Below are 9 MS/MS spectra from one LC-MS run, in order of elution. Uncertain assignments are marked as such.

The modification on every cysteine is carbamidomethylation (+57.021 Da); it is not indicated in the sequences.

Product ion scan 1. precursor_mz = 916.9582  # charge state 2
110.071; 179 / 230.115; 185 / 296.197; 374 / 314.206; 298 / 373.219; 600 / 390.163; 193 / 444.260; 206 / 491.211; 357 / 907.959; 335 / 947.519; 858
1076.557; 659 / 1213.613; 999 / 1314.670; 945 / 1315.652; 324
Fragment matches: 373.219: y3; 444.260: y4; 947.519: y9; 1076.557: y10; 1213.613: y11; 1314.670: y12; 907.959: parent-H2O^2; 110.071: Imm-H
Proposed peptide: GVNTFTHESTTTIAPTR
Confidence in the match: fairly confident

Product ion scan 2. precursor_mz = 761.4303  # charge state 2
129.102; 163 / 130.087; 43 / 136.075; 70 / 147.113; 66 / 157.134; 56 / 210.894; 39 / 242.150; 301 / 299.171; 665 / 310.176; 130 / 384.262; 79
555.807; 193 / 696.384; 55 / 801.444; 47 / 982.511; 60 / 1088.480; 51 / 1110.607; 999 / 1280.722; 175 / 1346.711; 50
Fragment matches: 147.113: y1; 310.176: y2; 1110.607: y9; 555.807: y9^2; 242.150: b2; 299.171: b3; 129.102: y1-H2O; 130.087: y1-NH3; 136.075: Imm-Y
Proposed peptide: IQGIPHLRPAEYK
Confidence in the match: fairly confident

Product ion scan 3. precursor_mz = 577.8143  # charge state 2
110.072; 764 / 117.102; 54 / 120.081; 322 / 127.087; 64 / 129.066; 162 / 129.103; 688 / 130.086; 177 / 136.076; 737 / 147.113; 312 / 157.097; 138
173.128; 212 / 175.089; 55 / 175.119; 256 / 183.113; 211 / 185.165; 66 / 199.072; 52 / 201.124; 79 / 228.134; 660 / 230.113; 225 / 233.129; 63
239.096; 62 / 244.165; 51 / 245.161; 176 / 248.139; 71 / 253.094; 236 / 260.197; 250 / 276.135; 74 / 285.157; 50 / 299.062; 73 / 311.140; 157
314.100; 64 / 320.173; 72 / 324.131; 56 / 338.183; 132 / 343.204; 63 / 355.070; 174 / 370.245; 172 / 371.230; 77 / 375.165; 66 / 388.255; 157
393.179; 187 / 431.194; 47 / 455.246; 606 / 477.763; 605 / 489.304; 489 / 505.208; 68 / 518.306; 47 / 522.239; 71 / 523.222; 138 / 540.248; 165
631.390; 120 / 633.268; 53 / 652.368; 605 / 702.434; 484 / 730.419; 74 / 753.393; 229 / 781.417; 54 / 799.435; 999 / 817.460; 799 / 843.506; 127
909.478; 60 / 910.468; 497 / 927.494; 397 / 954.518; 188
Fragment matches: 147.113: y1; 260.197: y2; 388.255: y3; 489.304: y4; 652.368: y5; 799.435: y6; 927.494: y7; 129.066: b2; 228.134: b3; 129.103: y1-H2O; 130.086: y1-NH3; 370.245: y3-H2O; 371.230: y3-NH3; 781.417: y6-H2O; 909.478: y7-H2O; 910.468: y7-NH3; 455.246: y7-H2O^2; 338.183: b4-H2O; 157.097: int GV; 230.113: int TQ; 248.139: int QF-CO; 276.135: int QF; 285.157: int GVQ; 311.140: int FY; 375.165: int YTQ-H2O; 393.179: int YTQ; 540.248: int QFYT; 120.081: Imm-F; 136.076: Imm-Y
Proposed peptide: AGVQFYTQIK
Confidence in the match: confident

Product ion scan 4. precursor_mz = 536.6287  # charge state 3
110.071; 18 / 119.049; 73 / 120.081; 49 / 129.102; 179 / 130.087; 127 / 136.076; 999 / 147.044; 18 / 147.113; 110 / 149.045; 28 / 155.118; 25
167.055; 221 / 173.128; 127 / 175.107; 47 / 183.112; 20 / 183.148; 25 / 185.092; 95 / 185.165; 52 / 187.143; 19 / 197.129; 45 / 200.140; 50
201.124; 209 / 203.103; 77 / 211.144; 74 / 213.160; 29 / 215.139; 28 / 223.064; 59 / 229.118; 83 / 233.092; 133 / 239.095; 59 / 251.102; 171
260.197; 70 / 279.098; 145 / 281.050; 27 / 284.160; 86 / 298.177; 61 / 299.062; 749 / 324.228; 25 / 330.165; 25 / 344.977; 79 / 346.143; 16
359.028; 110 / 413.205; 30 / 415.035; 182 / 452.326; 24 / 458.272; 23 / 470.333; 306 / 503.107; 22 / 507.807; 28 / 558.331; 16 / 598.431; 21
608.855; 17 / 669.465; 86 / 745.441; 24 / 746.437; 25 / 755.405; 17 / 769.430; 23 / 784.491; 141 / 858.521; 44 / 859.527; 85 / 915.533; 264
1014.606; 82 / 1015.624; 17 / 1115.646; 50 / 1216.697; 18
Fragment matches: 147.113: y1; 260.197: y2; 187.143: y3^2; 470.333: y4; 598.431: y5; 669.465: y6; 784.491: y7; 915.533: y8; 458.272: y8^2; 1014.606: y9; 507.807: y9^2; 1115.646: y10; 558.331: y10^2; 1216.697: y11; 608.855: y11^2; 279.098: b2; 129.102: y1-H2O; 130.087: y1-NH3; 452.326: y4-H2O; 251.102: a2; 173.128: int TV-CO; 175.107: int TT-CO; 183.112: int TV-H2O; 183.148: int PL-CO; 185.092: int TT-H2O; 197.129: int IT-H2O; 200.140: int AK; 201.124: int TV; 203.103: int TT; 211.144: int PL; 215.139: int IT; 229.118: int DI; 324.228: int PLL; 330.165: int DIT; 346.143: int VMD; 136.076: Imm-Y
Proposed peptide: YDITTVMDAKPLLK
Confidence in the match: confident

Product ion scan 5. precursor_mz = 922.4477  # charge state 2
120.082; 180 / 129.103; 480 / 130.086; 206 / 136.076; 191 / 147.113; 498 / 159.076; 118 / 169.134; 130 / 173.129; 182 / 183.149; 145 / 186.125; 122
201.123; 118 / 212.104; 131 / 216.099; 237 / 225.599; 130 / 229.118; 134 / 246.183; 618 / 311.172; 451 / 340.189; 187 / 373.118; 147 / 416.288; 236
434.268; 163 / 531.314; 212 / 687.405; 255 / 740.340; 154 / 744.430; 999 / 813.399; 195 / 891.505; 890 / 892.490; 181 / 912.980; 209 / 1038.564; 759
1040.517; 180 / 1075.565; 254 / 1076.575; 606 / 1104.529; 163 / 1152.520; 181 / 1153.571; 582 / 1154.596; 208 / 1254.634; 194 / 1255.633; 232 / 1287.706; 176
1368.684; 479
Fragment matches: 147.113: y1; 246.183: y2; 416.288: y4; 531.314: y5; 687.405: y7; 744.430: y8; 891.505: y9; 1038.564: y10; 1153.571: y11; 1254.634: y12; 1368.684: y13; 201.123: b2; 129.103: y1-H2O; 130.086: y1-NH3; 813.399: y15-H2O^2; 311.172: b3-H2O; 173.129: a2; 216.099: int SQ; 120.082: Imm-F; 1255.633: y12+i
Proposed peptide: LSQM[Oxidation]NTDFFGGVDAVVK
Confidence in the match: confident

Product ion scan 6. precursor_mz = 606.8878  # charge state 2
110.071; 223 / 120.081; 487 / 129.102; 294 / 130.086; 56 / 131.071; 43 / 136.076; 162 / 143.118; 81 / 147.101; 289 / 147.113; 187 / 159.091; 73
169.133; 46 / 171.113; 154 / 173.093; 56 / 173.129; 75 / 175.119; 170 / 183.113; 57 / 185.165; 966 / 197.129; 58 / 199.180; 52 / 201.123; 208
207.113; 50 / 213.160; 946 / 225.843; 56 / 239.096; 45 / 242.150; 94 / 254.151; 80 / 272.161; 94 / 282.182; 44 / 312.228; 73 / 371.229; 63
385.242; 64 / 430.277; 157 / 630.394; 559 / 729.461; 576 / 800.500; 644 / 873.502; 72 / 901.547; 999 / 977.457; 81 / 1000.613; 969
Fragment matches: 175.119: y1; 430.277: y4; 630.394: y6; 729.461: y7; 800.500: y8; 901.547: y9; 1000.613: y10; 213.160: b2; 312.228: b3; 185.165: a2; 143.118: int AV-CO; 171.113: int AV; 173.093: int TA; 173.129: int VT-CO; 183.113: int VT-H2O; 201.123: int VT; 254.151: int VTA-H2O; 272.161: int VTA; 371.229: int VVTA; 385.242: int SLAI
Proposed peptide: LVVTAVSLAIAR
Confidence in the match: confident

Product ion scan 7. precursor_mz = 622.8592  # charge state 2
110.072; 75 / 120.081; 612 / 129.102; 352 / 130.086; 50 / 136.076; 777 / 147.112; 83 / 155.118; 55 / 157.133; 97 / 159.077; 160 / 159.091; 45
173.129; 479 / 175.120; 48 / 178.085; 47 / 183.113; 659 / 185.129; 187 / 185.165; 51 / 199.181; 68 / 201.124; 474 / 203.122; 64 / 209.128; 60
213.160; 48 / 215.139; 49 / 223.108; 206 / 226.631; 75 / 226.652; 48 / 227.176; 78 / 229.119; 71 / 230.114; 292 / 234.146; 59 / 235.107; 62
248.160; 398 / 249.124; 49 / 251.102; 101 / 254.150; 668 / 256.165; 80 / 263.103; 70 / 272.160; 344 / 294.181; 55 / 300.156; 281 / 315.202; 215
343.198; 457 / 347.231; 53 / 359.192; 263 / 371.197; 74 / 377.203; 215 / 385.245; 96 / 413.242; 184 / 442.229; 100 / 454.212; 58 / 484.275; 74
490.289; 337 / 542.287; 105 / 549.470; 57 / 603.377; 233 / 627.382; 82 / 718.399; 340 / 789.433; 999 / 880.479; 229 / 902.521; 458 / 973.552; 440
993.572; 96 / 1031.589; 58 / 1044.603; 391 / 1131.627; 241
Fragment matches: 147.112: y1; 248.160: y2; 377.203: y3; 490.289: y4; 603.377: y5; 718.399: y6; 789.433: y7; 902.521: y8; 973.552: y9; 1044.603: y10; 1131.627: y11; 201.124: b2; 272.160: b3; 343.198: b4; 129.102: y1-H2O; 130.086: y1-NH3; 359.192: y3-H2O; 183.113: b2-H2O; 254.150: b3-H2O; 173.129: a2; 315.202: a4; 157.133: int AI-CO; 159.077: int SA; 185.129: int AI; 199.181: int IL-CO; 227.176: int IL; 229.119: int DI; 230.114: int SAA; 256.165: int AAI; 300.156: int IAD; 413.242: int IADI
Proposed peptide: LSAAIADILETK
Confidence in the match: confident

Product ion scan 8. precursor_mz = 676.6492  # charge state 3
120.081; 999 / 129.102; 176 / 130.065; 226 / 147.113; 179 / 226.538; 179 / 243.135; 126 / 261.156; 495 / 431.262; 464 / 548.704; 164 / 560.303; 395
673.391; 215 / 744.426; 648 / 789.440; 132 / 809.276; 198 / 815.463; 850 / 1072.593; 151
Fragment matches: 147.113: y1; 261.156: y2; 431.262: y4; 560.303: y5; 673.391: y6; 744.426: y7; 815.463: y8; 1072.593: y11; 809.276: b7; 129.102: y1-H2O; 243.135: int IE; 120.081: Imm-F
Proposed peptide: SCGSCWAFSAVAAIEGINK
Confidence in the match: confident

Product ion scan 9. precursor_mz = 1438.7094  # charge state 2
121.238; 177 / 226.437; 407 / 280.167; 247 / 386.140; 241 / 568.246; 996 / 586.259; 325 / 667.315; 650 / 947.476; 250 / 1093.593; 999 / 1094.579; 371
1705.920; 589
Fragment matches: 1093.593: y9; 1705.920: y15; 386.140: b3; 586.259: b5; 568.246: b5-H2O; 667.315: b6-H2O
Proposed peptide: [Acetyl]-MDPVTVWGNEPLSTVDPEIHDLIEK
Confidence in the match: tentative

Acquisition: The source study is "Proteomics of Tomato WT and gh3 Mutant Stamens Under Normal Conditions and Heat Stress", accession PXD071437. Species of origin: Solanum lycopersicum. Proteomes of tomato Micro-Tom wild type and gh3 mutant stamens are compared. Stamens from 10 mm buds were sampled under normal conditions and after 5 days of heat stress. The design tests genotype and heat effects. Experimental condition: strain: Micro-Tom; material: stamens from 10 mm floral buds. The sample was digested using trypsin. The mass spectrometer was Q Exactive.